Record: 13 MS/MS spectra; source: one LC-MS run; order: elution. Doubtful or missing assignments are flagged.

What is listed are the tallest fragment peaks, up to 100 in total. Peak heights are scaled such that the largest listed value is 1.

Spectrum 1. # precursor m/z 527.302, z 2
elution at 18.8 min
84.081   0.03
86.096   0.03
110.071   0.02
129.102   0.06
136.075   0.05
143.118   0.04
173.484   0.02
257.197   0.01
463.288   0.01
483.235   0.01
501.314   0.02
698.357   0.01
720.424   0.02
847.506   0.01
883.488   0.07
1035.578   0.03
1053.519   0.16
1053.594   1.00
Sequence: GLYEKKKTS (highly likely, 90%)
Calculated mass: 1052.5866 Da; Intensity explained: 79%; Protein's organism: Homo sapiens; Order taken from the database: G1-L2, E4-K5, T8-S9
Assignments:
  84.081 K-NH3 immonium
  86.096 L/I immonium
  136.075 Y immonium
  143.118 a2
  463.288 y4
  720.424 y6
  847.506 b7
  883.488 y7
  1053.594 p

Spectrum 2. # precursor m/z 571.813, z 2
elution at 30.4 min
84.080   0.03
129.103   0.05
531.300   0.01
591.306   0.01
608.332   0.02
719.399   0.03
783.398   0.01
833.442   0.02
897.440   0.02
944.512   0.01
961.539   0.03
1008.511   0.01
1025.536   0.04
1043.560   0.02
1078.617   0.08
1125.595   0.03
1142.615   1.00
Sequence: RM[Oxidation]FFGKNKV (highly likely, 90%)
Calculated mass: 1141.6066 Da; Intensity explained: 85%; Protein's organism: Homo sapiens; Order taken from the database: R1-K6
Assignments:
  84.080 K-NH3 immonium
  591.306 b5-CH4SO
  719.399 b6-CH4SO
  783.398 b6
  833.442 b7-CH4SO
  897.440 b7
  961.539 b8-CH4SO
  1008.511 b8-NH3
  1025.536 b8
  1142.615 p

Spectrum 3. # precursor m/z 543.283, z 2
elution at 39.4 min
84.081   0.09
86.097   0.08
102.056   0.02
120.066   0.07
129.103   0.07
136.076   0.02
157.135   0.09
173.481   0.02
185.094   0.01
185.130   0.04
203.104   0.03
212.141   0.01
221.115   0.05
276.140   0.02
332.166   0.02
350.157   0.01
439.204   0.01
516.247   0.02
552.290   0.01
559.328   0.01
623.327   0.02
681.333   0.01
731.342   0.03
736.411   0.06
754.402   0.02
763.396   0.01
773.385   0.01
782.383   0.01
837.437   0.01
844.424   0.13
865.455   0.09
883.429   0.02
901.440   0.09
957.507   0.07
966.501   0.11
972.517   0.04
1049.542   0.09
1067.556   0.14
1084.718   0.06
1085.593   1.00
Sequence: AIM[Oxidation]KYIETT (almost certain, 99%)
Calculated mass: 1084.5474 Da; Intensity explained: 36%; Protein's organism: Homo sapiens; Order taken from the database: A1-I2, K4-Y5
Assignments:
  84.081 K-NH3 immonium
  86.097 L/I immonium
  102.056 y1-H2O
  120.066 y1
  136.076 Y immonium
  157.135 a2
  185.130 b2
  203.104 y2-H2O
  221.115 y2
  332.166 b3
  350.157 y3
  439.204 int. M[Oxidation]KY
  552.290 int. IM[Oxidation]KY
  559.328 b5-CH4SO
  623.327 b5
  736.411 b6
  754.402 y6
  837.437 y7-CH4SO
  865.455 b7
  883.429 y7-H2O
  901.440 y7
  966.501 b8

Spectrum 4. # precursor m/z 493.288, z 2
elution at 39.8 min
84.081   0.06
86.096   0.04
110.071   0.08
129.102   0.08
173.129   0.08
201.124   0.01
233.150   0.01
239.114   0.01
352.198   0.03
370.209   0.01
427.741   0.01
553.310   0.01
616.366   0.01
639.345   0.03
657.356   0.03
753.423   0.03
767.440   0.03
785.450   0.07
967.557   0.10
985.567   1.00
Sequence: SLKSSLHTL (almost certain, 99%)
Calculated mass: 984.5604 Da; Intensity explained: 88%; Protein's organism: Homo sapiens; Order taken from the database: S1-L2, S4-L6
Assignments:
  84.081 K-NH3 immonium
  86.096 L/I immonium
  110.071 H immonium
  173.129 a2
  201.124 b2
  233.150 y2
  352.198 y3-H2O
  370.209 y3
  427.741 b8²⁺
  616.366 b6
  639.345 y6-H2O
  657.356 y6
  753.423 b7
  767.440 y7-H2O
  785.450 y7
  985.567 p

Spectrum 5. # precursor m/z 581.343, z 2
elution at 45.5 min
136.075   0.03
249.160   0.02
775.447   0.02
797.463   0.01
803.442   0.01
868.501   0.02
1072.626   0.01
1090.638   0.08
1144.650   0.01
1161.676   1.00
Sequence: YLAREGLIRA (about even, 60%)
Assignments:
  136.075 Y immonium
  249.160 a2
  775.447 a7
  797.463 y7-NH3
  803.442 b7
  868.501 y8-NH3
  1072.626 b9
  1161.676 p

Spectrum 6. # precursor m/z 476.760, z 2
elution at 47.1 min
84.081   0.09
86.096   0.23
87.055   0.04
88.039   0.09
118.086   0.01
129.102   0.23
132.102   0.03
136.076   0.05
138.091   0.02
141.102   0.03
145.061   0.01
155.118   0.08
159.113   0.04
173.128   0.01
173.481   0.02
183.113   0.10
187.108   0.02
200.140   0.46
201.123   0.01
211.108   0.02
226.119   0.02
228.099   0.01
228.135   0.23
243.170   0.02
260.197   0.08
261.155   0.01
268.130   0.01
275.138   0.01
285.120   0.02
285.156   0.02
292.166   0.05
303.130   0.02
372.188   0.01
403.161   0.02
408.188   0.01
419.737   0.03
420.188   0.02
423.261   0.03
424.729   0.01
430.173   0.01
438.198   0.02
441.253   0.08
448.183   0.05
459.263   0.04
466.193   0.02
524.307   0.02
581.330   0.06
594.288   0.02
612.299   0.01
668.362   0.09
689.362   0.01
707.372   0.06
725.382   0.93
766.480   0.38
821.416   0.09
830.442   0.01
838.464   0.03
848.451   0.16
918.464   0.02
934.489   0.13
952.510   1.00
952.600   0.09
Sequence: NLGSGTYKL (almost certain, 99%)
Calculated mass: 951.5025 Da; Intensity explained: 67%; Protein's organism: Homo sapiens; Order taken from the database: none
Assignments:
  84.081 K-NH3 immonium
  86.096 L/I immonium
  87.055 a1
  132.102 y1
  136.076 Y immonium
  145.061 int. GS
  200.140 a2
  211.108 b2-NH3
  228.135 b2
  243.170 y2-NH3
  260.197 y2
  268.130 b3-NH3
  285.156 b3
  292.166 int. YK
  303.130 int. GSGT
  372.188 b4
  419.737 y8²⁺
  423.261 y3
  524.307 y4
  581.330 y5
  668.362 y6
  707.372 y7-H2O
  725.382 y7
  821.416 b8
  838.464 y8
  952.510 p

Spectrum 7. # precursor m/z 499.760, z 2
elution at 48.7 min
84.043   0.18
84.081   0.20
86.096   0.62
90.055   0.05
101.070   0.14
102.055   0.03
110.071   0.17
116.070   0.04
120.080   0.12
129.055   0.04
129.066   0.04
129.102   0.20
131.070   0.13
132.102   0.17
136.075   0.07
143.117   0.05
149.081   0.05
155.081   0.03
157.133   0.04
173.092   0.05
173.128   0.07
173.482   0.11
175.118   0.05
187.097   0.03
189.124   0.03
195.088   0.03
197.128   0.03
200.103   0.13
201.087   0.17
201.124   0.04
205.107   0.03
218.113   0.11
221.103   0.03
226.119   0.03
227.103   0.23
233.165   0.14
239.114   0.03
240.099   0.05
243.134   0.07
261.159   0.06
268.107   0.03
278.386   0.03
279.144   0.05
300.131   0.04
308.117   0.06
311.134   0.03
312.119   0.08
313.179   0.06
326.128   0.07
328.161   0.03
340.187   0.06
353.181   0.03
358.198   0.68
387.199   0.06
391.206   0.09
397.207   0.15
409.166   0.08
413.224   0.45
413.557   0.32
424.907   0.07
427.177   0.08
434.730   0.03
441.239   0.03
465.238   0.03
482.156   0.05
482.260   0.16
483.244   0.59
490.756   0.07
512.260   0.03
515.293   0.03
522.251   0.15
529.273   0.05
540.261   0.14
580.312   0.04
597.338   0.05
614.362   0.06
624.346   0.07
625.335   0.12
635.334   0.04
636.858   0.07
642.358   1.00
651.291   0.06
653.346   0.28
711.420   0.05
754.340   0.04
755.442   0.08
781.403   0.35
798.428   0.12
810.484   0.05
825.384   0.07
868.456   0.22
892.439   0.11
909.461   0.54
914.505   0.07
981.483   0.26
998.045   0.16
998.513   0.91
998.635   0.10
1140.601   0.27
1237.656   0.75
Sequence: GMHTLLQQA (almost certain, 99%)
Calculated mass: 997.5015 Da; Intensity explained: 33%; Protein's organism: Homo sapiens; Order taken from the database: G1-H3
Assignments:
  84.043 Q-NH3 immonium
  86.096 L/I immonium
  90.055 y1
  101.070 Q immonium
  110.071 H immonium
  200.103 y2-H2O
  201.087 y2-NH3
  218.113 y2
  308.117 b3-H2O
  326.128 b3
  328.161 y3-H2O
  391.206 b7²⁺
  409.166 b4-H2O
  427.177 b4
  490.756 p-H2O²⁺
  522.251 b5-H2O
  540.261 b5
  635.334 b6-H2O
  653.346 b6
  781.403 b7
  892.439 b8-NH3
  909.461 b8
  998.513 p

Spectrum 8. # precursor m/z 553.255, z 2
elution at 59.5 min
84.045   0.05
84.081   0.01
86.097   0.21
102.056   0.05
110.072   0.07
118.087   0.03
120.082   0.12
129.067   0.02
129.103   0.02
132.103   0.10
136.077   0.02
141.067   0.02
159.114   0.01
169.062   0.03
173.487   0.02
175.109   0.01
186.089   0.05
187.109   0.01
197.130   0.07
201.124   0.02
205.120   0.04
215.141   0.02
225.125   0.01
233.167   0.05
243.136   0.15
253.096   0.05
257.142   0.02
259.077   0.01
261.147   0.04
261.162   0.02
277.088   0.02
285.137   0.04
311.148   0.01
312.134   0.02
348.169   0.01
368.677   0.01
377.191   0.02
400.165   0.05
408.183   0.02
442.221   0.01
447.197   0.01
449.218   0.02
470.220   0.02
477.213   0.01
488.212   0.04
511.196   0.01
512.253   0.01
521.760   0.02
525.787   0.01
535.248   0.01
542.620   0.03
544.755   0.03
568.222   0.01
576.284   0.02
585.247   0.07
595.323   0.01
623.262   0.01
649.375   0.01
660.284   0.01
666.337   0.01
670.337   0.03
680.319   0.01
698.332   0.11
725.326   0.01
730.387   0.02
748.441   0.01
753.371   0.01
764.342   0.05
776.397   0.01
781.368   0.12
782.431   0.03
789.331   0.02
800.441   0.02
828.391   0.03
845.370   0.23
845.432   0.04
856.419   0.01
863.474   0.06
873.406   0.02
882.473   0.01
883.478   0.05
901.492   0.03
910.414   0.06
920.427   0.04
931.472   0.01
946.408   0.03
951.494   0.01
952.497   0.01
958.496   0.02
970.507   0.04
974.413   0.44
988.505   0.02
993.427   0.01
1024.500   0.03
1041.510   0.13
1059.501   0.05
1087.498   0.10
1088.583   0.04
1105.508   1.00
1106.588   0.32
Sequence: GQFHDLM[Oxidation]EL (almost certain, 99%)
Calculated mass: 1104.4910 Da; Intensity explained: 59%; Order taken from the database: G1-Q2, F3-H4
Assignments:
  84.045 E-H2O immonium
  86.097 L/I immonium
  102.056 E immonium
  110.072 H immonium
  120.082 F immonium
  132.103 y1
  169.062 b2-NH3
  186.089 b2
  243.136 y2-H2O
  261.147 y2
  400.165 int. FHD
  408.183 y3
  442.221 a4
  470.220 b4
  568.222 b5-NH3
  585.247 b5
  670.337 a6
  680.319 b6-H2O
  698.332 b6
  781.368 b7-CH4SO
  845.370 b7
  910.414 b8-CH4SO
  920.427 y7
  974.413 b8
  1105.508 p

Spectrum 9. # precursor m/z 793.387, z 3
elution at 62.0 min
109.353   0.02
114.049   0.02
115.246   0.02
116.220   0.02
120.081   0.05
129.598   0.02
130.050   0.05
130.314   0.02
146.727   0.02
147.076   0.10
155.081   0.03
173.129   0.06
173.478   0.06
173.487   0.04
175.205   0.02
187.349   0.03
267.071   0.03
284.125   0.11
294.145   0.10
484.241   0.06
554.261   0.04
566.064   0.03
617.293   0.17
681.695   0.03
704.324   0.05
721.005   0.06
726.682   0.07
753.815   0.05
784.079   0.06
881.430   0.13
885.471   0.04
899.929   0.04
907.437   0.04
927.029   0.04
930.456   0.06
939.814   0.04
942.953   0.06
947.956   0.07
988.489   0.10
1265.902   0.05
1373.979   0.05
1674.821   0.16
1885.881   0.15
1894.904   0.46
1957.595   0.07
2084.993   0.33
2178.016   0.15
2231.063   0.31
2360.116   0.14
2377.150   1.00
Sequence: SLPGEPGNGPDQQLQRSPPEFQ (highly likely, 90%)
Calculated mass: 2377.1299 Da; Intensity explained: 46%; Protein's organism: Homo sapiens; Order taken from the database: S1-L2, P3-E5, P6-L14, Q15-R16, P18-E20
Assignments:
  120.081 F immonium
  130.050 y1-NH3
  147.076 y1
  155.081 int. PG
  173.129 a2
  284.125 int. PGE
  294.145 y2
  484.241 b5
  617.293 y5
  704.324 y6
  726.682 y20³⁺
  881.430 b17²⁺
  947.956 y17²⁺
  988.489 y8
  1674.821 b16
  1894.904 y17
  2084.993 b20
  2178.016 y20

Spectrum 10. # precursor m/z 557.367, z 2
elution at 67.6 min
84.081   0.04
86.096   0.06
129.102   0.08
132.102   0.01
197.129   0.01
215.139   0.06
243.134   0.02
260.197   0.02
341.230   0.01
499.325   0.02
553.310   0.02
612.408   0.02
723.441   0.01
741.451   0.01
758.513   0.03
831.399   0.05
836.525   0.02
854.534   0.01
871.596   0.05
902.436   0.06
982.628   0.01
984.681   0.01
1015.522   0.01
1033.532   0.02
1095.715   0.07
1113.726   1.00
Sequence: ELLSKGLIKL (highly likely, 95%)
Calculated mass: 1112.7169 Da; Intensity explained: 78%; Protein's organism: Homo sapiens; Order taken from the database: S4-L7
Assignments:
  84.081 K-NH3 immonium
  86.096 L/I immonium
  132.102 y1
  215.139 a2
  243.134 b2
  260.197 y2
  723.441 b7-H2O
  741.451 b7
  758.513 y7
  836.525 b8-H2O
  854.534 b8
  871.596 y8
  982.628 b9
  984.681 y9
  1113.726 p

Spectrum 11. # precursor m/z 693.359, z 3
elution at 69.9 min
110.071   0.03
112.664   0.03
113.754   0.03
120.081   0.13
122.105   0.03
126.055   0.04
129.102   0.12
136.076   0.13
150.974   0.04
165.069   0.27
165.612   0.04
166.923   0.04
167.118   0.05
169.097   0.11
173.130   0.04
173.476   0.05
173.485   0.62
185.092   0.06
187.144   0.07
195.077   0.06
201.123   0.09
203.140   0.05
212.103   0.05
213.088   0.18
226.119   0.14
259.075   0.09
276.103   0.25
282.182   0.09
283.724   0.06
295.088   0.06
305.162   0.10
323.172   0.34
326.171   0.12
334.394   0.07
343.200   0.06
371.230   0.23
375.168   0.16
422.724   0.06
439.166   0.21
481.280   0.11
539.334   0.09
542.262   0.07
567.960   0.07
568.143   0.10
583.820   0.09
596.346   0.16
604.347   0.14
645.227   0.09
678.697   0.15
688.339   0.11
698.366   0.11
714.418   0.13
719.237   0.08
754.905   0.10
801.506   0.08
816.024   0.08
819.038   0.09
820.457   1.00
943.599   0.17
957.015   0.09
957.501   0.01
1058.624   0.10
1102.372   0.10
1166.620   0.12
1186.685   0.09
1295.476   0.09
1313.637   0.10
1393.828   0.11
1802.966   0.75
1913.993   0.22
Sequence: M[Oxidation]QYPDLQQDARLKETLL (highly likely, 90%)
Calculated mass: 2077.0514 Da; Intensity explained: 41%; Protein's organism: Homo sapiens; Order taken from the database: M1-Q2, P4-D5, L6-Q7, A10-L17
Assignments:
  136.076 Y immonium
  212.103 b2-CH4SO
  259.075 b2-NH3
  276.103 b2
  326.171 int. PDL
  371.230 int. LKE
  375.168 b3-CH4SO
  439.166 b3
  714.418 y12²⁺
  820.457 y14²⁺
  943.599 y8
  957.015 y16-H2O²⁺
  957.501 y16-NH3²⁺
  1058.624 y9
  1186.685 y10
  1802.966 y15
  1913.993 y16-NH3

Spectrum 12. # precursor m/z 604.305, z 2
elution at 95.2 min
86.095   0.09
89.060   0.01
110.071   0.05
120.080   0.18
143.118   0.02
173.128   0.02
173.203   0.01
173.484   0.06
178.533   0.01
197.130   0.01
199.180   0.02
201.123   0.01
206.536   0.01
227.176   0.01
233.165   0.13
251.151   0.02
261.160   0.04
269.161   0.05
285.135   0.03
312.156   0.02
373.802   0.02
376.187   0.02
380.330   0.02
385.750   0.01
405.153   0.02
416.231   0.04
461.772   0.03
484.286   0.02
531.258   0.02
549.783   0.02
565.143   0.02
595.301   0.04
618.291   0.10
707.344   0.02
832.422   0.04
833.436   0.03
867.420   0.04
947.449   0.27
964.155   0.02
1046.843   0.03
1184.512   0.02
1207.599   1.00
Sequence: FLDTISDFHL (almost certain, 99%)
Calculated mass: 1206.5921 Da; Intensity explained: 79%; Protein's organism: Homo sapiens; Order taken from the database: F1-L2, T4-I5, H9-L10
Assignments:
  86.095 L/I immonium
  110.071 H immonium
  120.080 F immonium
  233.165 a2
  251.151 y2-H2O
  261.160 b2
  269.161 y2
  376.187 b3
  416.231 y3
  531.258 y4
  595.301 p-H2O²⁺
  618.291 y5
  832.422 y7
  947.449 y8
  1207.599 p

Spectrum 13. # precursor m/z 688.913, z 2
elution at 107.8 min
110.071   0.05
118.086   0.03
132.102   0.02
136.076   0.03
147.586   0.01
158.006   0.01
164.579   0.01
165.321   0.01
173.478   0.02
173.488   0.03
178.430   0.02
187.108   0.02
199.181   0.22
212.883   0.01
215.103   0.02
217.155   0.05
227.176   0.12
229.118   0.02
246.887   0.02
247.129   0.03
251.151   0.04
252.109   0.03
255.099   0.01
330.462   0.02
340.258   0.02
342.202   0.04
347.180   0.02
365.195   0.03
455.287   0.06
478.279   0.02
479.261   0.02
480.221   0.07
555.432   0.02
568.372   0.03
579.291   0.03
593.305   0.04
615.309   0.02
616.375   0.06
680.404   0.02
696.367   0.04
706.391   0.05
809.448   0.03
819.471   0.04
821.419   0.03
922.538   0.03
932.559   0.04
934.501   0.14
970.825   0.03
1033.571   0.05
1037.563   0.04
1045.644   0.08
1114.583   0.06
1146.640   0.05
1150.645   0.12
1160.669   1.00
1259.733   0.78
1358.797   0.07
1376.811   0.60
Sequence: LILDIIHNIDVV (almost certain, 99%)
Calculated mass: 1375.8075 Da; Intensity explained: 79%; Protein's organism: Homo sapiens; Order taken from the database: H7-N8
Assignments:
  110.071 H immonium
  118.086 y1
  187.108 int. DV-CO
  199.181 a2
  215.103 int. DV
  217.155 y2
  227.176 b2
  229.118 int. LD
  251.151 int. IH
  252.109 int. HN
  340.258 b3
  342.202 int. ILD
  365.195 int. IHN
  455.287 b4
  478.279 int. IIHN
  479.261 int. DIIH
  480.221 int. HNID
  568.372 b5
  680.404 p-NH3²⁺
  696.367 y6
  809.448 y7
  922.538 y8
  932.559 b8
  1037.563 y9
  1045.644 b9
  1150.645 y10
  1160.669 b10
  1259.733 b11
  1376.811 p

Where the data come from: Origin (species): Homo sapiens. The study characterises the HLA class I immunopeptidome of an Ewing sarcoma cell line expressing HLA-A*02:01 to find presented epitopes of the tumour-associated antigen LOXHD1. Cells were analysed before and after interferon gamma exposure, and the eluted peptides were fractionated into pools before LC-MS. Recorded for this sample: run type: fraction series; strain: SK-N-MC expressing HLA-A*02:01; material: cells; health: Ewing sarcoma; treatment: untreated; extract: HLA class I peptides (bb7.2 immunoprecipitation); fraction: 8. Was there a digestion step? No, the peptides were measured without protease treatment. Instrument of acquisition: Orbitrap Fusion.